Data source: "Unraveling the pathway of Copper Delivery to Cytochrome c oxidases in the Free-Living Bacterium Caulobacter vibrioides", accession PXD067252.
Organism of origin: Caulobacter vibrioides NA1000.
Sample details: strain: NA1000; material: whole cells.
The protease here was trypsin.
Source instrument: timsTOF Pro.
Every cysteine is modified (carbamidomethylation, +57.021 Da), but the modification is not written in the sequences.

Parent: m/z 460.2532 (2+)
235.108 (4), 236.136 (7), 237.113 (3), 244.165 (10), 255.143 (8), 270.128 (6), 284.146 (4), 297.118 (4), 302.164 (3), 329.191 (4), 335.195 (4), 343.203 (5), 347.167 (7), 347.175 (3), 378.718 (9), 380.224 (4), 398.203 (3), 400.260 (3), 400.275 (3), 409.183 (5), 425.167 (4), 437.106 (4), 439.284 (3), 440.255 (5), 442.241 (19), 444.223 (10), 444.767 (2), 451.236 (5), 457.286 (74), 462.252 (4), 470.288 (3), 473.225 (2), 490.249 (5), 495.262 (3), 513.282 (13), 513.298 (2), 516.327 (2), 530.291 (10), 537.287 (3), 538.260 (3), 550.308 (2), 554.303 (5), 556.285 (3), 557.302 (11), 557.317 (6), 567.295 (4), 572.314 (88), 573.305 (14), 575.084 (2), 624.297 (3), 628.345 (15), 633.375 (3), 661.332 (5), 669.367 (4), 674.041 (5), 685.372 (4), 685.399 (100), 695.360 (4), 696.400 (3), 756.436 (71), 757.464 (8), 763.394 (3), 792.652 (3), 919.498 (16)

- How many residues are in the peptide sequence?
  8 residues.

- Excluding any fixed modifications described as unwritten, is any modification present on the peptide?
  No, none to report.

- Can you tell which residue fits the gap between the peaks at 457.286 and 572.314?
  The two peaks differ by 115.028; this matches aspartate (D), residue mass 115.027.

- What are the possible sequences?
  YALDGRPK
ID confidence: 0.99

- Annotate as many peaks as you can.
  244.165 y2, 457.286 y4, 572.314 y5, 685.399 y6, 343.203 y6^2+, 756.436 y7, 378.718 y7^2+, 235.108 b2, 440.255 y4-NH3, 554.303 y5-H2O, 919.498 precursor, 442.241 LDGR internal

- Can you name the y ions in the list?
  y2, y4, y5, y6 and y7.

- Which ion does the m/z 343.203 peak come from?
  Ion y6^2+ is the peak at m/z 343.203: the last 6 residues (LDGRPK), charge 2+.

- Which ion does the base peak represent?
  The peak at m/z 685.399 is the ion y6, which here means the last 6 residues (LDGRPK), charge 1+.